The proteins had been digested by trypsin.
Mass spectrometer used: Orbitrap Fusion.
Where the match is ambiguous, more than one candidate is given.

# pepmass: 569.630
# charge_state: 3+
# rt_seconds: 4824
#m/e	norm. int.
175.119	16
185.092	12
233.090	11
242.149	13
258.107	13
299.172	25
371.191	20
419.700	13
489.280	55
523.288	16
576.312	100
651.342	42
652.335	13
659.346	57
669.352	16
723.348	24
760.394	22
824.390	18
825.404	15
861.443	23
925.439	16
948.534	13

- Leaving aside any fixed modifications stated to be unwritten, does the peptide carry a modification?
  Yes, the peptide has oxidation on M10.

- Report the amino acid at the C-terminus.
  R, arginine.

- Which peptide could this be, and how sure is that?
  QAVIQELTTM(ox)SGGTVR (0.99)

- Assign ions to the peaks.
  {"175.12": "y1", "242.15": "int. IQ", "258.11": "int. QE", "299.17": "b3", "371.19": "int. IQE", "489.28": "y5", "523.29": "b5-NH3", "576.31": "y6", "651.34": "b6-H2O", "652.34": "b6-NH3", "659.35": "y7-CH4SO", "669.35": "b6", "723.35": "y7", "760.39": "y8-CH4SO", "824.39": "y8", "861.44": "y9-CH4SO", "925.44": "y9"}

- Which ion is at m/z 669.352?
  That peak, m/z 669.352, is b6: the first 6 residues (QAVIQE), charge 1+.

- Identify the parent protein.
  Flagellar associated protein (CHLRE_12g487700v5, A0A2K3D2B3), residues 691 to 706.

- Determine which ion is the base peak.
  Ion y6 is the peak at m/z 576.312: the last 6 residues (SGGTVR), charge 1+.

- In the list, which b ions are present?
  b3 and b6.